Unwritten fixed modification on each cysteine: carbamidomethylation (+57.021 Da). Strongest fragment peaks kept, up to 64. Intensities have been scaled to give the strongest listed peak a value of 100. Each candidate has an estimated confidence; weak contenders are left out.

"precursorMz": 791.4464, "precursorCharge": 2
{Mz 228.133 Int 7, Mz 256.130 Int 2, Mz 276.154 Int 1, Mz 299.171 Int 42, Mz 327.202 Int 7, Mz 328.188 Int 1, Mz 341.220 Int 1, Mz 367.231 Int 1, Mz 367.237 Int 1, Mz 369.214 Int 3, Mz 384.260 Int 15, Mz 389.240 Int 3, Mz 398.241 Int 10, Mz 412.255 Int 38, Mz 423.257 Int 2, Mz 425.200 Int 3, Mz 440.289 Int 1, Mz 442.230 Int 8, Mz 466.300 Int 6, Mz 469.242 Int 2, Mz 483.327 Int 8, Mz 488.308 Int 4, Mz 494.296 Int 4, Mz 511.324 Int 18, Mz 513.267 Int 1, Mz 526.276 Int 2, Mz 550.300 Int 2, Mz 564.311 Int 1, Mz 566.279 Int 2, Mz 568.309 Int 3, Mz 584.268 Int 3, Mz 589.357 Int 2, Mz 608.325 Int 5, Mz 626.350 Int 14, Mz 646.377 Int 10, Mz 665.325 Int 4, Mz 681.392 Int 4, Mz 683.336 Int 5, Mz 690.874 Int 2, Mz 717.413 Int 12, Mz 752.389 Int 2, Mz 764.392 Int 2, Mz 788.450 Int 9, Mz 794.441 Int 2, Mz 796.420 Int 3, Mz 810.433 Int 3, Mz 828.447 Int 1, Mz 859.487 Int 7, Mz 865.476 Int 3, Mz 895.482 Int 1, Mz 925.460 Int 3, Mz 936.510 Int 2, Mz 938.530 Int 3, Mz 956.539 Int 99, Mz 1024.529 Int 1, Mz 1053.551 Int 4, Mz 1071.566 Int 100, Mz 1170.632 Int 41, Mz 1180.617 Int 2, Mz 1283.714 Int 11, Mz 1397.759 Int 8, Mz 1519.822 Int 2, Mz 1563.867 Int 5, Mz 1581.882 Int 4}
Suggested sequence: ALINVYNLSGSFKR
Estimated confidence: 35%
Lower-ranked matches: ALNIVYNLSGSFKR (25%)
Two adjacent residues could be the other way round.
Neutral mass: 1580.878 Da
Marked peaks (best match): internal INV (327.202), internal LIN (341.220), a4 (384.260), b4 (412.255), internal LINV (440.289), a5 (483.327), b5-NH3 (494.296), b5 (511.324), y12-NH3²⁺ (690.874), y7 (794.441), y9-H2O (1053.551), y9 (1071.566), y10 (1170.632), y12 (1397.759), parent (1581.882)

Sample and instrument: The study covers Saccharomyces cerevisiae and Escherichia coli str. K-12 substr. W3110. Sample details: extract: newly synthesised protein eluate (amino acid-blocked streptavidin beads). Cleavage enzyme: trypsin. What were the spectra measured on? Bruker Daltonics timsTOF series.